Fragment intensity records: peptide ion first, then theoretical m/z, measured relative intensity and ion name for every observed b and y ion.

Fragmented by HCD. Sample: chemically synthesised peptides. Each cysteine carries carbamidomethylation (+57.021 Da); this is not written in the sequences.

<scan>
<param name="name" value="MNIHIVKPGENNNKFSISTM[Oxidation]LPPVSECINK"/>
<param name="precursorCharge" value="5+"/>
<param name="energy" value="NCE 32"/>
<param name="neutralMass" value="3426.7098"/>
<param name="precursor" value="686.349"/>
<MZ>147.113 246.091 261.156 359.175 374.240 375.676 473.737 496.234 522.263 534.270 560.303 579.635 608.646 609.318 617.324 646.340 652.323 656.337 663.313 674.346 675.351 694.352 708.386 709.034 731.367 732.366 746.363 750.345 758.045 795.414 832.402 836.481 849.413 860.442 868.949 912.465 946.466 1043.519</MZ>
<ab>129 206 130 39 47 18 138 170 1000 148 24 30 69 207 38 80 49 26 78 63 70 57 125 65 151 46 100 373 88 80 34 37 138 54 62 56 573 344</ab>
<assignment>"y1" "b2" "y2" "b3" "y3" "y6++" "y8++" "b4" "y9++" "y4" "b10++" "b15+++" "b16+++" "b5" "b11++" "b17+++" "y11++" "y17+++" "y5" "b12++" "b18+++" "y18+++" "b6" "b19+++" "b13++" "y19+++" "y13++" "y6" "b20+++" "b14++" "y22+++" "b7" "y7" "b23+++" "b15++" "b16++" "y8" "y9"</assignment>
</scan>

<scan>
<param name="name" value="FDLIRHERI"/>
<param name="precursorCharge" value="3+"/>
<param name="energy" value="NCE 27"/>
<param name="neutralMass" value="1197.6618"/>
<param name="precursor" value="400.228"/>
<MZ>132.102 263.103 288.203 355.706 412.248 468.791 526.304 554.305</MZ>
<ab>154 63 36 85 275 508 1000 54</ab>
<assignment>"y1" "b2" "y2" "y5++" "y6++" "y7++" "y8++" "y4"</assignment>
</scan>

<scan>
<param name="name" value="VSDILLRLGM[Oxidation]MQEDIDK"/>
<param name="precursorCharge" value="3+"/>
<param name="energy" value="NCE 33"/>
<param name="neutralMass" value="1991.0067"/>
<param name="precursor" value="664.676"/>
<MZ>147.113 187.108 262.140 302.135 375.224 415.219 490.251 528.303 619.293 676.321 732.863 747.352 789.405 845.947 903.460 946.976 1195.533</MZ>
<ab>549 462 652 631 361 96 201 30 123 185 537 117 1000 359 743 985 88</ab>
<assignment>"y1" "b2" "y2" "b3" "y3" "b4" "y4" "b5" "y5" "y11++" "y12++" "y6" "y13++" "y14++" "y15++" "y16++" "y10"</assignment>
</scan>

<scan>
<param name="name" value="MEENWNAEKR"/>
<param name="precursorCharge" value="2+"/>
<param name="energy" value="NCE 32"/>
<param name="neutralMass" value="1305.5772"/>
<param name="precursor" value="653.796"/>
<MZ>175.119 261.090 303.214 390.133 402.212 432.257 459.233 503.294 504.176 523.754 588.276 617.337 690.255 803.416 917.459 1046.501 1175.544</MZ>
<ab>706 970 548 247 102 142 218 285 125 365 346 1000 76 667 780 745 320</ab>
<assignment>"y1" "b2" "y2" "b3" "y6++" "y3" "y7++" "y4" "b4" "y8++" "y9++" "y5" "b5" "y6" "y7" "y8" "y9"</assignment>
</scan>